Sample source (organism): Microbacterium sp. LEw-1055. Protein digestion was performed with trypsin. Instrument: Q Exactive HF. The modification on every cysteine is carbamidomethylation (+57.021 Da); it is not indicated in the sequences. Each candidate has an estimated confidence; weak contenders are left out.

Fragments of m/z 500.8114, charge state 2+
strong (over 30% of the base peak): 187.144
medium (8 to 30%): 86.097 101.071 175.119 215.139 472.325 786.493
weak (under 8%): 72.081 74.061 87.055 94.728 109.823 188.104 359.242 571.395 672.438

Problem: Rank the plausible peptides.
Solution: TLNTVLLAR
Probability correct: 99%

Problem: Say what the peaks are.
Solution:
72.081 V immonium
74.061 a1
86.097 L/I immonium
87.055 N immonium
175.119 y1
187.144 a2
215.139 b2
359.242 y3
472.325 y4
571.395 y5
672.438 y6
786.493 y7